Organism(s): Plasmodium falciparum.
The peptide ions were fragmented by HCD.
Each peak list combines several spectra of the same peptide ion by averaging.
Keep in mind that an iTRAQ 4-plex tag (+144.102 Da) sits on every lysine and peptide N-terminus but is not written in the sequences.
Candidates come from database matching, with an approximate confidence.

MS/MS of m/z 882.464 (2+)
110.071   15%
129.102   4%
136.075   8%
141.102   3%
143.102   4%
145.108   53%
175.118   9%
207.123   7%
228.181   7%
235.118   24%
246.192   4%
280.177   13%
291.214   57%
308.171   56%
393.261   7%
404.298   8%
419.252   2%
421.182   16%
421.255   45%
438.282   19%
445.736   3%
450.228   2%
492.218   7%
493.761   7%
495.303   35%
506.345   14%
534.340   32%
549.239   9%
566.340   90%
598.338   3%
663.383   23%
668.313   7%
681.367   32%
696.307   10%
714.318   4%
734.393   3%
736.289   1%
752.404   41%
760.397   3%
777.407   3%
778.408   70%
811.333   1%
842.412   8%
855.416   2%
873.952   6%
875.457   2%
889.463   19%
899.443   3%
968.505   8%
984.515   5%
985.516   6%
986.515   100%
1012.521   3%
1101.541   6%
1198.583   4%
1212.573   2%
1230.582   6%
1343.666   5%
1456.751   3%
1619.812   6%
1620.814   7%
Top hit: YLLEDPHADAGFK
Match confidence: firm
Could also be: -
PTMs: only the fixed ones | Bond coverage: 12 of 12 | From protein: Aminopeptidase N (M1AAP, O96935) | Organism: Plasmodium falciparum | Residues the ladder does not order: none
Interpreted peaks: 110.071 imm H | 136.075 imm Y | 145.108 intact tag | 207.123 PH-CO internal | 235.118 PH internal | 280.177 a1+ | 291.214 y1+ | 308.171 b1+ | 393.261 a2+ | 421.182 DPHA internal | 421.255 b2+ | 438.282 y2+ | 492.218 PHADA internal | 493.761 y8++ | 495.303 y3+ | 506.345 a3+ | 534.340 b3+ | 549.239 PHADAG internal | 566.340 y4+ | 663.383 b4+ | 681.367 y5+ | 734.393 y6-H2O+ | 752.404 y6+ | 760.397 b5-H2O+ | 778.408 b5+ | 873.952 precursor-NH3++ | 875.457 b6+ | 889.463 y7+ | 968.505 y8-H2O+ | 984.515 a7+ | 985.516 a7+ iso1 | 986.515 y8+ | 1012.521 b7+ | 1101.541 y9+ | 1198.583 b9+ | 1212.573 y10-H2O+ | 1230.582 y10+ | 1343.666 y11+ | 1456.751 y12+